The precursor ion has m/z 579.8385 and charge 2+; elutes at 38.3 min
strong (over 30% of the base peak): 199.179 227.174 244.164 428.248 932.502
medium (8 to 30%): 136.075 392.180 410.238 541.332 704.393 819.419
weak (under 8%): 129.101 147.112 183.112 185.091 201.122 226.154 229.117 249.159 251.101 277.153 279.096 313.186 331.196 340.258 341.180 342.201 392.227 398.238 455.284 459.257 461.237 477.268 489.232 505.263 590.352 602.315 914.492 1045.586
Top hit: LILDYIPSPK (very strong, 99%)
Modified residues: none
Molecular formula: C56H91N11O15
Calculated monoisotopic mass: 1157.6696 Da
Error: -6.2 ppm
Cleavages seen: 9 of 9
Protein match: Peptidase subfamily M16B-like protein (Fjoh_1544, A5FJP4)
Location: 428-437
Species: Flavobacterium johnsoniae
Neutral mass: 1157.662 Da
Order not shown by the fragments: none
Peak identities: y1-H2O (129.101), immonium Y (136.075), y1 (147.112), internal-PS (185.091), a2 (199.179), internal-LD-CO (201.122), y2-H2O (226.154), b2 (227.174), internal-LD (229.117), y2 (244.164), internal-YI-CO (249.159), internal-DY-CO (251.101), internal-YI (277.153), internal-DY (279.096), y3-H2O (313.186), y3 (331.196), b3 (340.258), internal-ILD (342.201), internal-LDY (392.180), y4-H2O (410.238), y4 (428.248), b4 (455.284), internal-YIPS (461.237), internal-DYIP (489.232), internal-ILDY (505.263), y5 (541.332), y6 (704.393), y7 (819.419), y8-H2O (914.492), y8 (932.502), y9 (1045.586)

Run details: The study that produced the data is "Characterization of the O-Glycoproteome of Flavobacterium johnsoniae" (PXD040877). Material from Flavobacterium johnsoniae UW101 was analysed. Conditions of this sample: strain: UW101; material: soluble fraction; extract: SDS-PAGE gel bands, trypsin digest. The sample was digested using trypsin. MS instrument: Orbitrap Fusion Lumos.